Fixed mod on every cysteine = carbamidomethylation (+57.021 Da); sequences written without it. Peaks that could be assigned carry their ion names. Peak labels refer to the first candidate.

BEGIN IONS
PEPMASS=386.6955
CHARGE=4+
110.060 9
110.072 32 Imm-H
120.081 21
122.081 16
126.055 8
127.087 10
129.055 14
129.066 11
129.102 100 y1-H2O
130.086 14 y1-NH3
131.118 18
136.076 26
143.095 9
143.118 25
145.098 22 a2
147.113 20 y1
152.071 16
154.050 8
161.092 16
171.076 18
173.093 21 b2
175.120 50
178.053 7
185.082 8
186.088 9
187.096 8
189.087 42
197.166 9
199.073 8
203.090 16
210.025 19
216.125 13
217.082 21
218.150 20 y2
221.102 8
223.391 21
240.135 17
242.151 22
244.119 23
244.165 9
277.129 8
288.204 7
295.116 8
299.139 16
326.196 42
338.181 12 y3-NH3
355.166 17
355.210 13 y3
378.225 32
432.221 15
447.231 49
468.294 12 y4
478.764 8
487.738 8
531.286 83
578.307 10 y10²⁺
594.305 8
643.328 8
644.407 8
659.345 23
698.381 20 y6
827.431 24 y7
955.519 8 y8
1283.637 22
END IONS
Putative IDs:
- ATSEAEKETELHAK: 0.99
Calculated monoisotopic mass: 1542.7526 Da | Mass error: +0.2 ppm | Intensity explained: 27% | Protein match: Protein CASP (COY1, P34237) | Position in protein: 266-279 | Protein's organism: Saccharomyces cerevisiae | Order not fixed by the main ion series: A1-T2, S3-E4, A5-E6, T9-E10

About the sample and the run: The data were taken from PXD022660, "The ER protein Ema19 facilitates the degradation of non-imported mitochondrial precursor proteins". Organisms in this study: Chlamydomonas reinhardtii and Saccharomyces cerevisiae. Conditions of this sample: material: cell lysate; medium: full medium with 2% glucose; extract: GFP-Trap co-immunoprecipitation, on-bead tryptic digest. The proteins had been digested by trypsin. Tandem mass spectra were obtained on Q Exactive HF. Peaks come from MaxQuant's processed lists, in which most multiply charged fragments are given as 1+.